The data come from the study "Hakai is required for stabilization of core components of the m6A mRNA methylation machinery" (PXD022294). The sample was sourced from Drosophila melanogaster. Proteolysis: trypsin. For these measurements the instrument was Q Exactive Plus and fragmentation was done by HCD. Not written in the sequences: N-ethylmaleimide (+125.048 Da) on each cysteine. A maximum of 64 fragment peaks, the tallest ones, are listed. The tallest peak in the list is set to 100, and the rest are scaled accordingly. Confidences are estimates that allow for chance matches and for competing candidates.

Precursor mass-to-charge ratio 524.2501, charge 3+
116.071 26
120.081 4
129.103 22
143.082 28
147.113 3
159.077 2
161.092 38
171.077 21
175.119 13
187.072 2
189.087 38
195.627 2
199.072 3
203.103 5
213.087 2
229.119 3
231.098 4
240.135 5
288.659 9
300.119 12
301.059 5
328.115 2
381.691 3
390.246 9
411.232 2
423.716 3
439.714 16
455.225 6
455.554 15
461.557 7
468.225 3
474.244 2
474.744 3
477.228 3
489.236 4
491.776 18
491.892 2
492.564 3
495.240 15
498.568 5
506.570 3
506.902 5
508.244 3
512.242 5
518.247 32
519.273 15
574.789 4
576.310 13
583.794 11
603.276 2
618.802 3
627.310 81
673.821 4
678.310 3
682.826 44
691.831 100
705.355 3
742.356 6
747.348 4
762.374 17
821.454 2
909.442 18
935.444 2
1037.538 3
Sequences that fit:
#1 STESEKFGEGESKR | 99%
Mods: none
Chemical formula: C64H103N19O27
Precursor error: +0.9 ppm
Matched intensity: 72%
Bond coverage: 11 of 13
Protein's organism: Drosophila melanogaster
Residues whose order the peaks leave open: G10-E11, S12-K13
Fragment annotation:
116.071 26 unknown
120.081 4 Imm-F
129.103 22 unknown
143.082 28 unknown
147.113 3 unknown
159.077 2 internal GE-CO
161.092 38 a2
171.077 21 b2-H2O
175.119 13 y1
187.072 2 internal GE
189.087 38 b2
195.627 2 y3^2+
199.072 3 unknown
203.103 5 internal TE-CO
213.087 2 internal TE-H2O
229.119 3 unknown
231.098 4 internal TE
240.135 5 unknown
288.659 9 y5^2+
300.119 12 b3-H2O
301.059 5 unknown
328.115 2 unknown
381.691 3 y7^2+
390.246 9 y3
411.232 2 unknown
423.716 3 unknown
439.714 16 unknown
455.225 6 y8^2+
455.554 15 unknown
461.557 7 y12^3+
468.225 3 unknown
474.244 2 unknown
474.744 3 unknown
477.228 3 unknown
489.236 4 unknown
491.776 18 unknown
491.892 2 unknown
492.564 3 unknown
495.240 15 y13^3+
498.568 5 unknown
506.570 3 unknown
506.902 5 unknown
508.244 3 unknown
512.242 5 unknown
518.247 32 precursor-H2O^3+
519.273 15 y9^2+
574.789 4 y10-H2O^2+
576.310 13 y5
583.794 11 y10^2+
603.276 2 unknown
618.802 3 y11-NH3^2+
627.310 81 y11^2+
673.821 4 unknown
678.310 3 unknown
682.826 44 y12-H2O^2+
691.831 100 y12^2+
705.355 3 y6
742.356 6 y13^2+
747.348 4 unknown
762.374 17 y7
821.454 2 unknown
909.442 18 y8
935.444 2 unknown
1037.538 3 y9